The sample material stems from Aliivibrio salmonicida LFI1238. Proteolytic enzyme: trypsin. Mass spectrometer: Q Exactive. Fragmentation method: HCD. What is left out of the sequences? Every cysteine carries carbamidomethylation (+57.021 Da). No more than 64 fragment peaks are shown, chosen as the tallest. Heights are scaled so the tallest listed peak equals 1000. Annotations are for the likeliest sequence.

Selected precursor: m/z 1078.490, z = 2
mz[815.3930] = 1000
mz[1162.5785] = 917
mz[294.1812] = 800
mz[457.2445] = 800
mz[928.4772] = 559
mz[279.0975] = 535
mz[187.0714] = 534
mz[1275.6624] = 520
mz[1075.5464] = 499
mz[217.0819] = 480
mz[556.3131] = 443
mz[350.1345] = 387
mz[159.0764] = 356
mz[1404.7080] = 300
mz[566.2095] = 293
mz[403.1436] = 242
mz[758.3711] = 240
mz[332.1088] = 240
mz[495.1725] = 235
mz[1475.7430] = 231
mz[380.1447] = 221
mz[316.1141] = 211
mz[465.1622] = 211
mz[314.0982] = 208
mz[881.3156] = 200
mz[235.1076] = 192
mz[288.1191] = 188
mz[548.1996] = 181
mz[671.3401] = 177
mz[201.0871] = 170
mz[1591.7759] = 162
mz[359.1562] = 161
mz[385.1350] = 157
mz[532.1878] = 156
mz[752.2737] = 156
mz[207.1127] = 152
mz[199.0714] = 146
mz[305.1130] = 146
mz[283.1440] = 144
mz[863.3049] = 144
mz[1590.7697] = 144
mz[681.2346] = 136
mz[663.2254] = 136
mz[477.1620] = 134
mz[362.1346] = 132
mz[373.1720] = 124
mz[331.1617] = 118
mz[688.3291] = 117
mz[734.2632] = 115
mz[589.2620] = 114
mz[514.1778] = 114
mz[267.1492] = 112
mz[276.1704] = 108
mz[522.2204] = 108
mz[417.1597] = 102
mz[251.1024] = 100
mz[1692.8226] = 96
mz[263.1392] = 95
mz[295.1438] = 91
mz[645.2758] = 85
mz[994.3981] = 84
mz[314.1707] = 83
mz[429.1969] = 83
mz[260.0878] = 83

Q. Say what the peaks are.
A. 294.1812 (y2+ +FK), 457.2445 (y3+ +Y), 556.3131 (y4+ +V), 671.3401 (y5+ +D), 758.3711 (y6+ +S), 815.3930 (y7+ +G), 928.4772 (y8+ +L), 1075.5464 (y9+ +F), 1162.5785 (y10+ +S), 1275.6624 (y11+ +L), 1404.7080 (y12+ +E), 1475.7430 (y13+ +A), 1590.7697 (y14+ +D), 187.0714 (b2+ +DA), 350.1345 (b3+ +Y), 465.1622 (b4+ +D), 566.2095 (b5+ +T), 681.2346 (b6+ +D), 752.2737 (b7+ +A), 881.3156 (b8+ +E), 994.3981 (b9+ +L), 276.1704 (y2-H2O+), 548.1996 (b5-H2O+), 663.2254 (b6-H2O+), 734.2632 (b7-H2O+), 863.3049 (b8-H2O+), 159.0764 (a2+), 199.0714 (int. DT-H2O), 201.0871 (int. AE), 207.1127 (int. AY-CO), 217.0819 (int. DT), 235.1076 (int. AY), 251.1024 (int. YD-CO), 260.0878 (int. GSD), 263.1392 (int. VY), 279.0975 (int. YD), 288.1191 (int. TDA), 314.0982 (int. DTD-H2O), 314.1707 (int. AEL), 316.1141 (int. DAE), 332.1088 (int. DTD), 359.1562 (int. GSDV), 362.1346 (int. YDT-H2O), 373.1720 (int. LGSD), 380.1447 (int. YDT), 403.1436 (int. DTDA), 417.1597 (int. TDAE), 429.1969 (int. DAEL), 495.1725 (int. YDTD), 1591.7759 (y14+ iso1)

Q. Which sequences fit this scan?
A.
- DAYDTDAELSFLGSDVYFK	near certain

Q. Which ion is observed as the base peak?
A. m/z 815.3930 is identified as y7+, representing the last 7 residues (GSDVYFK), charge 1+.